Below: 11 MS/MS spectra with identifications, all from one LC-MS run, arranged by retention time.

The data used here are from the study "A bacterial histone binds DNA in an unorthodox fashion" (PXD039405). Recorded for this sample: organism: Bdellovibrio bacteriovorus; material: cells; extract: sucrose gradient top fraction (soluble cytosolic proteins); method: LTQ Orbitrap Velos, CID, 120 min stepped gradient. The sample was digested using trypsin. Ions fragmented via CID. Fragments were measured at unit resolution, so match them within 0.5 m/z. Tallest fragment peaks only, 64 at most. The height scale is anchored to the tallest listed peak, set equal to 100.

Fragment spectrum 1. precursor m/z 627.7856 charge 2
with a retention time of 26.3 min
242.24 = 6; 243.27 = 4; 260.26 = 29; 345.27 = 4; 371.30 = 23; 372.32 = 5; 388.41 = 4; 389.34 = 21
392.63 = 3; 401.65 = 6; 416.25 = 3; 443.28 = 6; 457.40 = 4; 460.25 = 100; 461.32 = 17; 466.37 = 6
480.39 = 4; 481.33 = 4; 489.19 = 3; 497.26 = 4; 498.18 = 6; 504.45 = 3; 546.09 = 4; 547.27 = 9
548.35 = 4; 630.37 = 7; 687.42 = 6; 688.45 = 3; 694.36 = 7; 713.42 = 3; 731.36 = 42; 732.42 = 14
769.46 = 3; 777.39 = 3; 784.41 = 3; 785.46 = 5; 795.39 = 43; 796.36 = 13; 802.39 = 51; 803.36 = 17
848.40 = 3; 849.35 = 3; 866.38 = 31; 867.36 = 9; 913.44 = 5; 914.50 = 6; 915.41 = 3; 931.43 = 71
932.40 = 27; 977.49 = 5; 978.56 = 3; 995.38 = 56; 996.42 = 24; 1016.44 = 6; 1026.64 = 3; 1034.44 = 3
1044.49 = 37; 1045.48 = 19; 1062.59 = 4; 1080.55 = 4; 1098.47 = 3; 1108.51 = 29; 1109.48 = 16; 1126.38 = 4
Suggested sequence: RSTDSM(ox)GDELK - 0.99
Modifications: oxidation on M6 | Monoisotopic mass: 1253.5558 Da | Protein: Preprotein translocase (B9G79_00405, A0A1Z3N3Y0)
Explained peaks: [(260.26, "y2"), (389.34, "y3"), (504.45, "y4"), (795.39, "y7"), (1098.47, "y10"), (345.27, "b3"), (460.25, "b4"), (547.27, "b5"), (694.36, "b6"), (866.38, "b8"), (995.38, "b9"), (1108.51, "b10"), (242.24, "y2-H2O"), (371.30, "y3-H2O"), (777.39, "y7-H2O"), (443.28, "b4-NH3"), (848.40, "b8-H2O"), (977.49, "b9-H2O"), (461.32, "b4 iso1"), (796.36, "y7 iso1"), (867.36, "b8 iso1"), (978.56, "b9-H2O iso1"), (996.42, "b9 iso1"), (1109.48, "b10 iso1")]

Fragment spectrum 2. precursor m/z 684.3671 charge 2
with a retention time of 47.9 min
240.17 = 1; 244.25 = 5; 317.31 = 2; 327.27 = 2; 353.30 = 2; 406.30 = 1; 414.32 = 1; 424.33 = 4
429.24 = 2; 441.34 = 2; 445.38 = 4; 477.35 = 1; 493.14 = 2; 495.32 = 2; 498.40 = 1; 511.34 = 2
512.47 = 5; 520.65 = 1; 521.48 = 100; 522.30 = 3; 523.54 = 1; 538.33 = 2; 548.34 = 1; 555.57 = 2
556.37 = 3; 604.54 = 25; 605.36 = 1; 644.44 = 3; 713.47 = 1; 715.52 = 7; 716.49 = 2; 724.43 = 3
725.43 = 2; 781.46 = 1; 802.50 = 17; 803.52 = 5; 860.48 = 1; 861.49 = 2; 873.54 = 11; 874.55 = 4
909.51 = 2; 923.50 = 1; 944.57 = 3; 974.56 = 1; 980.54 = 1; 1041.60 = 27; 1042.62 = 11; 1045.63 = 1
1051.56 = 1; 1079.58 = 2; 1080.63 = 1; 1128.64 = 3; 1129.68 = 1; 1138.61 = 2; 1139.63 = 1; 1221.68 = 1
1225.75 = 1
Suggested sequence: AAPSPAASAAQGAAVK - 0.99
Modifications: none | Monoisotopic mass: 1366.7205 Da | Protein: Uncharacterized protein (Bd2687, Q6MJT1)
Explained peaks: [(317.31, "y3"), (445.38, "y5"), (644.44, "y7"), (715.52, "y8"), (802.50, "y9"), (873.54, "y10"), (944.57, "y11"), (1041.60, "y12"), (521.48, "y12++"), (1128.64, "y13"), (327.27, "b4"), (424.33, "b5"), (724.43, "b9"), (556.37, "y6-NH3"), (512.47, "y12-H2O++"), (604.54, "y14-H2O++"), (538.33, "a7"), (716.49, "y8 iso1"), (725.43, "b9 iso1"), (803.52, "y9 iso1"), (874.55, "y10 iso1"), (1042.62, "y12 iso1"), (1129.68, "y13 iso1")]

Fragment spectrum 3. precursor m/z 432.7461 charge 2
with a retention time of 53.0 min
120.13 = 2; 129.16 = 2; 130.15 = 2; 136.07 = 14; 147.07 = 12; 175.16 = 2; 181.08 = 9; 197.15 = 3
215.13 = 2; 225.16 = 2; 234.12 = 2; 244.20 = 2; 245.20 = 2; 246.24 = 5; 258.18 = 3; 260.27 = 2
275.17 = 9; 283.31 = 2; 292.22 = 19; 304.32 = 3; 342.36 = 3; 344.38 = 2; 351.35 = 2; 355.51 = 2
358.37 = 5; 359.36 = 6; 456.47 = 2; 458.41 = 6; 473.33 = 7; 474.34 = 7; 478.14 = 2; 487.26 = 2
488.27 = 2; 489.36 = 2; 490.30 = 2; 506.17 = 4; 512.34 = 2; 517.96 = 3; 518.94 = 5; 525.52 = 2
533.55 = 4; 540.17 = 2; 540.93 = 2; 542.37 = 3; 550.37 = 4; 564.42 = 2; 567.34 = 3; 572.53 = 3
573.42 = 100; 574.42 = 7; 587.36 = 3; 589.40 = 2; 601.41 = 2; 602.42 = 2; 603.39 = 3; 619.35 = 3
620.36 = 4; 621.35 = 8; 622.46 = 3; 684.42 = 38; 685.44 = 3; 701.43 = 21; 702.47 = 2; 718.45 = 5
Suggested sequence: YQDVIVK - 0.99
Modifications: none | Monoisotopic mass: 863.4753 Da | Protein: Uncharacterized protein (Bd2644, Q6MJX2)
Explained peaks: [(147.07, "y1"), (246.24, "y2"), (359.36, "y3"), (458.41, "y4"), (573.42, "y5"), (701.43, "y6"), (292.22, "b2"), (619.35, "b5"), (718.45, "b6"), (684.42, "y6-NH3"), (275.17, "b2-NH3"), (488.27, "b4-H2O"), (602.42, "b5-NH3"), (574.42, "y5 iso1"), (685.44, "y6-NH3 iso1"), (702.47, "y6 iso1")]

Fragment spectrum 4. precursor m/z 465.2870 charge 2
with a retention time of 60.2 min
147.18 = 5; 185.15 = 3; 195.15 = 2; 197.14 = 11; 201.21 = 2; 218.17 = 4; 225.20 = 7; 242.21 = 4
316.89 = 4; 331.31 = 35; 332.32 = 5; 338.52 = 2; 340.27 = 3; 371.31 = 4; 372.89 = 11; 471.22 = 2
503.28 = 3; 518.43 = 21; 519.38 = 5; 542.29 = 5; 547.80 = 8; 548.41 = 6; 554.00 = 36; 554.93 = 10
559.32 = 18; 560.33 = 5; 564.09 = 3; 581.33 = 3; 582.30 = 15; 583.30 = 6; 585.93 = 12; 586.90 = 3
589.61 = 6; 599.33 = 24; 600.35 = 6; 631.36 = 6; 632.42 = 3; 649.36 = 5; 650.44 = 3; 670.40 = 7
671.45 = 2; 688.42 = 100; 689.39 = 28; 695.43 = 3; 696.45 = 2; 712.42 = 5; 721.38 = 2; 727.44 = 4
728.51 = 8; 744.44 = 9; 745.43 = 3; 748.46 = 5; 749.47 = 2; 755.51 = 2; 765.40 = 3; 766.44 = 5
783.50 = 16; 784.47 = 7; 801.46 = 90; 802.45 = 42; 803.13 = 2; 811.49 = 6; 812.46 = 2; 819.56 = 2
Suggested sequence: KIELDLAK - 0.99
Modifications: none | Monoisotopic mass: 928.5593 Da | Protein: Small ribosomal subunit protein bS16 (rpsP, P62227)
Explained peaks: [(147.18, "y1"), (218.17, "y2"), (331.31, "y3"), (559.32, "y5"), (688.42, "y6"), (801.46, "y7"), (242.21, "b2"), (371.31, "b3"), (599.33, "b5"), (712.42, "b6"), (783.50, "b7"), (201.21, "y2-NH3"), (542.29, "y5-NH3"), (670.40, "y6-H2O"), (225.20, "b2-NH3"), (581.33, "b5-H2O"), (582.30, "b5-NH3"), (695.43, "b6-NH3"), (765.40, "b7-H2O"), (766.44, "b7-NH3"), (755.51, "a7"), (560.33, "y5 iso1"), (583.30, "b5-NH3 iso1"), (600.35, "b5 iso1"), (689.39, "y6 iso1"), (802.45, "y7 iso1")]

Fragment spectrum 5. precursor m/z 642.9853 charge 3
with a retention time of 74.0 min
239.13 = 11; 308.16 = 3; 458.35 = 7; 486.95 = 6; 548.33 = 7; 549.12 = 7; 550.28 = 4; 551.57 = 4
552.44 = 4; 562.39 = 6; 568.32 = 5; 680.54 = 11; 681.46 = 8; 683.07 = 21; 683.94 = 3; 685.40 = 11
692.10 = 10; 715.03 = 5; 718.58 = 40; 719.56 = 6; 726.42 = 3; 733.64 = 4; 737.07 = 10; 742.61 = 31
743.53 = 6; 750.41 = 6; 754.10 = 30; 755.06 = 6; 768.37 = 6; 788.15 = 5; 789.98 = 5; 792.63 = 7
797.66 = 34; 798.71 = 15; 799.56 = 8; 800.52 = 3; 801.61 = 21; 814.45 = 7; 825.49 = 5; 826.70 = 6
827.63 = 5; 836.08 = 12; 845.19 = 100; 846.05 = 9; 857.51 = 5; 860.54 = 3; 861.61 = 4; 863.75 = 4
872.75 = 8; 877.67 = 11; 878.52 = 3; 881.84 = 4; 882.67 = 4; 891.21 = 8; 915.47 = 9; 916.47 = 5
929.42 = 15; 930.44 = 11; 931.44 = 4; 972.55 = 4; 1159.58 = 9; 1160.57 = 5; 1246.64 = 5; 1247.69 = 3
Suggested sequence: THSEIISPFTEHC(cam)LQK - 0.99
Modifications: carbamidomethylation on C13 | Monoisotopic mass: 1925.9305 Da | Protein: Glycoprotein endopeptidase (Bd3788, Q6MGY1)
Explained peaks: [(548.33, "y4"), (685.40, "y5"), (814.45, "y6"), (915.47, "y7"), (458.35, "y7++"), (1159.58, "y9"), (1246.64, "y10"), (680.54, "y11++"), (737.07, "y12++"), (801.61, "y13++"), (845.19, "y14++"), (239.13, "b2"), (568.32, "b5"), (768.37, "b7"), (891.21, "b15++"), (836.08, "y14-H2O++"), (308.16, "b3-H2O"), (750.41, "b7-H2O"), (916.47, "y7 iso1"), (1160.57, "y9 iso1"), (1247.69, "y10 iso1")]

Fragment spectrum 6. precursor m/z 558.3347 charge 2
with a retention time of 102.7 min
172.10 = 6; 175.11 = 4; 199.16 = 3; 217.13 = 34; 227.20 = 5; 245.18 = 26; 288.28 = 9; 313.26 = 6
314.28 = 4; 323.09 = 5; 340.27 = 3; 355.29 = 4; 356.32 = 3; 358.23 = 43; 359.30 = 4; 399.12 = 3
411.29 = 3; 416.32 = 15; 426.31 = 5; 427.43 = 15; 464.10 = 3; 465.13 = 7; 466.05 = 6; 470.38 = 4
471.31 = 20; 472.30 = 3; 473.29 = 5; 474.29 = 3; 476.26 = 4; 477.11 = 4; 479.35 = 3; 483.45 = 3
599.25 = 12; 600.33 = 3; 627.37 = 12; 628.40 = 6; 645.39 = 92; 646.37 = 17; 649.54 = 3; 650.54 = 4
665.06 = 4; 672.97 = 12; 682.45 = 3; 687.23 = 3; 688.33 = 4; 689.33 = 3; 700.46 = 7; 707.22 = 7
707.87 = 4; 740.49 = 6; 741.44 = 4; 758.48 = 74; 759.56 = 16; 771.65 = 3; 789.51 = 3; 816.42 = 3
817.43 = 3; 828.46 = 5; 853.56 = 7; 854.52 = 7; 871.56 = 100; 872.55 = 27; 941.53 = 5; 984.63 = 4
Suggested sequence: MILLQTQLR - 0.99
Modifications: none | Monoisotopic mass: 1114.6533 Da
Explained peaks: [(175.11, "y1"), (288.28, "y2"), (416.32, "y3"), (645.39, "y5"), (758.48, "y6"), (871.56, "y7"), (984.63, "y8"), (245.18, "b2"), (358.23, "b3"), (471.31, "b4"), (599.25, "b5"), (700.46, "b6"), (828.46, "b7"), (941.53, "b8"), (627.37, "y5-H2O"), (740.49, "y6-H2O"), (853.56, "y7-H2O"), (854.52, "y7-NH3"), (427.43, "y7-H2O++"), (227.20, "b2-H2O"), (340.27, "b3-H2O"), (682.45, "b6-H2O"), (217.13, "a2"), (359.30, "b3 iso1"), (472.30, "b4 iso1"), (600.33, "b5 iso1"), (646.37, "y5 iso1"), (759.56, "y6 iso1"), (872.55, "y7 iso1")]

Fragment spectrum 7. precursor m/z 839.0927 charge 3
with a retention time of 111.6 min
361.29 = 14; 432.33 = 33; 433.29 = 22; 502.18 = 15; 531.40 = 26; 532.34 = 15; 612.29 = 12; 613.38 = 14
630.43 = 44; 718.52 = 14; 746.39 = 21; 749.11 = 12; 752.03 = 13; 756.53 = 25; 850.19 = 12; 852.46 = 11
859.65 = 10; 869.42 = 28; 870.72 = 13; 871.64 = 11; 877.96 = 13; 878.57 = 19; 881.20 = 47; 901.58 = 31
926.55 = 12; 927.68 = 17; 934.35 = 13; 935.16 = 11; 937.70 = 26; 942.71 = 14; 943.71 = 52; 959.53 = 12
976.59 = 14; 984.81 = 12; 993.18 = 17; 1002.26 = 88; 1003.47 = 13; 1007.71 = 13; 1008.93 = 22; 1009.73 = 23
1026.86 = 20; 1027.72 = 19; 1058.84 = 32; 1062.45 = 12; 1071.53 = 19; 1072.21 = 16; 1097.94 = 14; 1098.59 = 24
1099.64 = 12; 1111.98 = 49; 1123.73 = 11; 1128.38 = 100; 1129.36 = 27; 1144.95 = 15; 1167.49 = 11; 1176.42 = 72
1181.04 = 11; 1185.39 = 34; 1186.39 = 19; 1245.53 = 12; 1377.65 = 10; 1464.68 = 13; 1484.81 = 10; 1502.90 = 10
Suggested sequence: VADLNNEISAASAEQTTGIQQINK - 0.90
Modifications: none | Monoisotopic mass: 2514.2562 Da | Protein: Chemotaxis protein (B9G79_15120, A0A1Z3NDL8)
Explained peaks: [(630.43, "y5"), (901.58, "y8"), (1002.26, "y19++"), (1058.84, "y20++"), (756.53, "b7"), (869.42, "b8"), (1098.59, "b11"), (943.71, "b19++"), (1007.71, "b20++"), (1071.53, "b21++"), (1128.38, "b22++"), (1185.39, "b23++"), (613.38, "y5-NH3"), (852.46, "b8-NH3"), (877.96, "b18-H2O++"), (1176.42, "b23-H2O++"), (502.18, "y4 or y9++"), (1099.64, "b11 iso1")]

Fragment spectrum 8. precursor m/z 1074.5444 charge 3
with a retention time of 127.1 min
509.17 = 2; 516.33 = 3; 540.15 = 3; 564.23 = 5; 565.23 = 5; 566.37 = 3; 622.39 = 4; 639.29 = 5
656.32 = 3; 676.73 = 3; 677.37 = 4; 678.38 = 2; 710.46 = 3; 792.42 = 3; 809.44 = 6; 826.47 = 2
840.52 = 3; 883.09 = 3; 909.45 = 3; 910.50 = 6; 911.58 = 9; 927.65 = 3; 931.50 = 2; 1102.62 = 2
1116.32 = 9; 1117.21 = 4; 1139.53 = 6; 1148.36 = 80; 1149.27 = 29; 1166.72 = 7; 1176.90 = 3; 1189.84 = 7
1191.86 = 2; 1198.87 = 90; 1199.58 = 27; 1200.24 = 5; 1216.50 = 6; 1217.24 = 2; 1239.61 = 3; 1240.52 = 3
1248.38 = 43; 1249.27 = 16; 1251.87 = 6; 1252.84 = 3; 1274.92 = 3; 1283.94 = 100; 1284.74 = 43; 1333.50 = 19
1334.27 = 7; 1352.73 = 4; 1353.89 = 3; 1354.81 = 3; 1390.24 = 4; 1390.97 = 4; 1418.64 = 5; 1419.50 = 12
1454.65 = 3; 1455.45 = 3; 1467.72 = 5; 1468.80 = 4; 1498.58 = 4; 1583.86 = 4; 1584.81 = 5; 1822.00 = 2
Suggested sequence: INSAGNVAVTPM(ox)GATGPTVDLHELTQDLLDR - 0.99
Modifications: oxidation on M12 | Monoisotopic mass: 3220.6034 Da | Protein: Biosynthetic arginine decarboxylase (speA, Q6MQU4)
Explained peaks: [(516.33, "y4"), (1102.62, "y9"), (1239.61, "y10"), (1352.73, "y11"), (1467.72, "y12"), (883.09, "y15++"), (1822.00, "y16"), (911.58, "y16++"), (1148.36, "y21++"), (1198.87, "y22++"), (1248.38, "y23++"), (1283.94, "y24++"), (1333.50, "y25++"), (1390.24, "y26++"), (1418.64, "y27++"), (656.32, "b7"), (826.47, "b9"), (540.15, "b6-NH3"), (639.29, "b7-NH3"), (809.44, "b9-NH3"), (909.45, "b10-H2O"), (910.50, "b10-NH3"), (1116.32, "b23-H2O++"), (1468.80, "y12 iso1")]

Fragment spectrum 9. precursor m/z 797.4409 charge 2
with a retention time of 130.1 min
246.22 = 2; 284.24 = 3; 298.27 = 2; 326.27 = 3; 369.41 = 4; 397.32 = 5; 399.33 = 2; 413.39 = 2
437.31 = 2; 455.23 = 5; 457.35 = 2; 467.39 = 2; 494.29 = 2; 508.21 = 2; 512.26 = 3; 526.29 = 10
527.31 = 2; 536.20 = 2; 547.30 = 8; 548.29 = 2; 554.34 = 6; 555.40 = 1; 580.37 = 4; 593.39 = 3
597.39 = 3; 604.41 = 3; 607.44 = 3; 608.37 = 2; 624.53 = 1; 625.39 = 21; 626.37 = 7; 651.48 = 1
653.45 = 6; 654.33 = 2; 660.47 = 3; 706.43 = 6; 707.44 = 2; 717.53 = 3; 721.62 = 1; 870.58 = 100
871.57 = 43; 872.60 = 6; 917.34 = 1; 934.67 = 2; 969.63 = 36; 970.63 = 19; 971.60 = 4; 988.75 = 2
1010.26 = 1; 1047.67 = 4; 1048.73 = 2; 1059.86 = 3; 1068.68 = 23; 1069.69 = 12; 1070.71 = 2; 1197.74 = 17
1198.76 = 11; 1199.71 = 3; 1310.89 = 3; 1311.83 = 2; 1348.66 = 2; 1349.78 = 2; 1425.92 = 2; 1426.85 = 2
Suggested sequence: APDIEVVPLIWDAR - 0.99
Modifications: none | Monoisotopic mass: 1592.8562 Da | Protein: UgpQ protein (ugpQ, Q6MJG0)
Explained peaks: [(246.22, "y2"), (547.30, "y4"), (660.47, "y5"), (870.58, "y7"), (969.63, "y8"), (1068.68, "y9"), (1197.74, "y10"), (1310.89, "y11"), (284.24, "b3"), (397.32, "b4"), (526.29, "b5"), (625.39, "b6"), (1047.67, "b10"), (1348.66, "b12"), (508.21, "b5-H2O"), (607.44, "b6-H2O"), (706.43, "b7-H2O"), (369.41, "a4"), (597.39, "a6"), (527.31, "b5 iso1"), (548.29, "y4 iso1"), (626.37, "b6 iso1"), (871.57, "y7 iso1"), (970.63, "y8 iso1"), (1048.73, "b10 iso1"), (1069.69, "y9 iso1"), (1198.76, "y10 iso1"), (1311.83, "y11 iso1"), (1349.78, "b12 iso1")]

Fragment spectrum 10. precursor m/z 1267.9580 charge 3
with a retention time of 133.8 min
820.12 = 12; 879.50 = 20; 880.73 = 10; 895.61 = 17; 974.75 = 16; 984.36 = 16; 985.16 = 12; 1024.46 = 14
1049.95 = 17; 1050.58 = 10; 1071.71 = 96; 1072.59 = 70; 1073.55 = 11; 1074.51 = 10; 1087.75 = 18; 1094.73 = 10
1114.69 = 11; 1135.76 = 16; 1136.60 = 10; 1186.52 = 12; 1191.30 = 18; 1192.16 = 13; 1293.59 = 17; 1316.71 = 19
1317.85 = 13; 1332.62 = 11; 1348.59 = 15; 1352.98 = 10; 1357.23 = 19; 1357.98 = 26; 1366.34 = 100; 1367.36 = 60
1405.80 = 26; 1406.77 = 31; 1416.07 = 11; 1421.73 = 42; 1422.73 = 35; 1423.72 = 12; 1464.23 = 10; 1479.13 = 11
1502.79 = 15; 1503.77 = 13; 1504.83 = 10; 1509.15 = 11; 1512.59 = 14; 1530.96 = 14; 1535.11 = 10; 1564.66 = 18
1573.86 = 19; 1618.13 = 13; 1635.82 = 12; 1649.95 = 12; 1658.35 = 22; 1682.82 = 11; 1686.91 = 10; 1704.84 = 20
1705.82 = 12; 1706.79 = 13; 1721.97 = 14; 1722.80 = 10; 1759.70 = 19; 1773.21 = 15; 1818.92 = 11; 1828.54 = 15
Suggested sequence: TALPM(ox)IQAAHDAGQPYGFVISDWNMPGMQGIDLLK - 0.90
Modifications: oxidation on M5 | Monoisotopic mass: 3800.8365 Da | Protein: Response regulator (B9G79_09925, A0A1Z3N8R7)
Explained peaks: [(1071.71, "y10"), (1316.71, "y12"), (1502.79, "y13"), (1704.84, "y15"), (1191.30, "y21++"), (1050.58, "b10"), (1293.59, "b13"), (1421.73, "b14"), (1366.34, "b25++"), (1828.54, "b34++"), (1357.23, "b25-H2O++"), (1405.80, "b26-H2O++"), (1072.59, "y10 iso1"), (1317.85, "y12 iso1"), (1422.73, "b14 iso1"), (1503.77, "y13 iso1"), (1705.82, "y15 iso1")]

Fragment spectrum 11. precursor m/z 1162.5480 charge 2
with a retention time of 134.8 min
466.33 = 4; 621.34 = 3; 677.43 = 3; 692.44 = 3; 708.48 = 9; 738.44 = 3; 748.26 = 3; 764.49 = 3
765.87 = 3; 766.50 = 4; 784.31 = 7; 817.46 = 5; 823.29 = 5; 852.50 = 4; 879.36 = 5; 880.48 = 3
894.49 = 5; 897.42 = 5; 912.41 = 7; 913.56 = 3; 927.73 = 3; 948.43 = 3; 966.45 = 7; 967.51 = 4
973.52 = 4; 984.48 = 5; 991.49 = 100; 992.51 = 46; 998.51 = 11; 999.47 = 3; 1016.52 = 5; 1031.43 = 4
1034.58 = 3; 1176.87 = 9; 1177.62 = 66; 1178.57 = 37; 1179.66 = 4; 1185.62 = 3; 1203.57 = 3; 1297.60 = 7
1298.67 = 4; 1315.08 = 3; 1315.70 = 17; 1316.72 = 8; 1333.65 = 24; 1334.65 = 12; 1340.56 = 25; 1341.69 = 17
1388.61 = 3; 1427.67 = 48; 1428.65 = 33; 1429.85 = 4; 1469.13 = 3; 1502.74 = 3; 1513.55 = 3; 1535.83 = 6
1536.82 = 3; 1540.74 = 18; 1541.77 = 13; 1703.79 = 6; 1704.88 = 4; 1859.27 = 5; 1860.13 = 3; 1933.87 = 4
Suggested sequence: IFADSSYLSYWPADLEFGDK - 0.99
Modifications: none | Monoisotopic mass: 2323.0685 Da | Protein: Sulfatase-modifying factor enzyme-like domain-containing protein (B9G79_06275, A0A1Z3N6U4)
Explained peaks: [(466.33, "y4"), (708.48, "y6"), (823.29, "y7"), (894.49, "y8"), (991.49, "y9"), (1177.62, "y10"), (1340.56, "y11"), (1427.67, "y12"), (1540.74, "y13"), (1703.79, "y14"), (852.50, "y14++"), (621.34, "b6"), (784.31, "b7"), (897.42, "b8"), (984.48, "b9"), (1333.65, "b11"), (973.52, "y9-H2O"), (766.50, "b7-H2O"), (879.36, "b8-H2O"), (966.45, "b9-H2O"), (1315.70, "b11-H2O"), (880.48, "b8-H2O iso1"), (967.51, "b9-H2O iso1"), (992.51, "y9 iso1"), (1178.57, "y10 iso1"), (1316.72, "b11-H2O iso1"), (1334.65, "b11 iso1"), (1341.69, "y11 iso1"), (1428.65, "y12 iso1"), (1541.77, "y13 iso1"), (1704.88, "y14 iso1")]